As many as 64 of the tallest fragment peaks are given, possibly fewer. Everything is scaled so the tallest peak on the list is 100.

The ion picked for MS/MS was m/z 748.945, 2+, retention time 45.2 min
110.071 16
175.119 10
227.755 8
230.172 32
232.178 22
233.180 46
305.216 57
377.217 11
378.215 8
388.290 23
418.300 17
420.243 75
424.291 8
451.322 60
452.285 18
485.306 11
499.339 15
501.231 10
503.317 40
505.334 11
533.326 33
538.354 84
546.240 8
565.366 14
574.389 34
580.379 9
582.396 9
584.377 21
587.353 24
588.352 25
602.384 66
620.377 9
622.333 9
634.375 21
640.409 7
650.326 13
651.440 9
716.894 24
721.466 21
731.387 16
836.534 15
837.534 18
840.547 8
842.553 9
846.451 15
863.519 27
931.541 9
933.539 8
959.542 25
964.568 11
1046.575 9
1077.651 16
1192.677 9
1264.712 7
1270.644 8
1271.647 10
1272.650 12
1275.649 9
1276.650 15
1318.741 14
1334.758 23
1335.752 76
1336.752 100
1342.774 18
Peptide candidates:
1) [TMTpro]-DLTDPISK[TMTpro] (0.99)
Monoisotopic mass: 1495.8743 Da | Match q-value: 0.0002 | Taxon: Homo sapiens | Measured neutral mass: 1495.875 Da
Annotated peaks: 451.322 -> y1, 538.354 -> y2, 651.440 -> y3, 863.519 -> y5, 964.568 -> y6, 1077.651 -> y7, 420.243 -> b1, 533.326 -> b2, 634.375 -> b3, 846.451 -> b5, 959.542 -> b6, 1046.575 -> b7, 731.387 -> b4-H2O, 505.334 -> a2, 931.541 -> a6, 305.216 -> intact tag

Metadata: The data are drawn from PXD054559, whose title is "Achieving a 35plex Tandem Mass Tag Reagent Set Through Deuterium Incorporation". The sample was taken from Homo sapiens. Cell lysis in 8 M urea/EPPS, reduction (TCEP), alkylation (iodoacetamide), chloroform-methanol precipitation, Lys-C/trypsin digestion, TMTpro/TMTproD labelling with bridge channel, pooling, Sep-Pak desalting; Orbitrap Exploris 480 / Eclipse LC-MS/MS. Experimental condition: material: cells. Enzymatic digestion was performed using trypsin. Fragmentation = HCD.